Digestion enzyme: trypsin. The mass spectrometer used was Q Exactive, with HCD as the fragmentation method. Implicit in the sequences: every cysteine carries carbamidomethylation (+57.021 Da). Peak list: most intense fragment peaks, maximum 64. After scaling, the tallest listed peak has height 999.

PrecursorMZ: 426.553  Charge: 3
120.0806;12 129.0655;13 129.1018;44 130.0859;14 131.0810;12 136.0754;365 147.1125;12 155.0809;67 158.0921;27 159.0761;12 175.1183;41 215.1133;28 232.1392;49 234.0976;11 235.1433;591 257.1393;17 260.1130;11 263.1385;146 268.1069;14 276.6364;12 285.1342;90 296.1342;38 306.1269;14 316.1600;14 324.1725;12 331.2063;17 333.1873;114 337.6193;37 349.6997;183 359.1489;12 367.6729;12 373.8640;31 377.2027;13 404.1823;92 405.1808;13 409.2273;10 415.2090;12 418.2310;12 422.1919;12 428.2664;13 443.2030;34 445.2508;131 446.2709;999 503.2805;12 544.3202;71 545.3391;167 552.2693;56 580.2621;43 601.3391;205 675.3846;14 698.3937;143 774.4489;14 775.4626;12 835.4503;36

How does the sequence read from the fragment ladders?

Precursor (3+) at m/z 426.553: neutral mass 1276.637 Da.

y series (read from the C-terminus; start 19.018, water plus a proton):
y1 175.1183: +156.1005 = R
y2 232.1392: +57.0209 = G
y3 331.2063: +99.0671 = V
y4 445.2508: +114.0445 = N
y5 544.3202: +99.0694 = V
y6 601.3391: +57.0189 = G
y7 698.3937: +97.0546 = P
y8 835.4503: +137.0566 = H
From the end of the y ladder to the whole peptide (MH+): 442.19 = residues left unassigned

Starting from a proton (1.007), the b series reads from the N-terminus:
b2 159.0761: +158.0688 = tentatively A + S, or G + T, order unknown
b3 296.1342: +137.0581 = H
b4 443.2030: +147.0688 = F
b5 580.2621: +137.0591 = H

Result: (158.0688 Da)HFHPGVNVGR, incomplete where a mass is shown.

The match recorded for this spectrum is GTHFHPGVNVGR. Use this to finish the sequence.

GT weighs 158.069, for the gap of 158.0688.
Its calculated mass is 1276.643 Da, and the precursor gives 1276.637.

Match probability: 0.99
Peak annotations: y1 = 175.12 | y2 = 232.14 | y3 = 331.21 | y4 = 445.25 | y5 = 544.32 | y6 = 601.34 | y7 = 698.39 | y7++ = 349.70 | y8 = 835.45 | y8++ = 418.23 | y10+++ = 373.86 | b2 = 159.08 | b3 = 296.13 | b4 = 443.20 | b5 = 580.26 | b7++ = 367.67 | b11++ = 552.27 | y1-NH3 = 158.09 | y2-NH3 = 215.11 | a2 = 131.08 | a4 = 415.21 | internal HFH = 422.19 | imm(F) = 120.08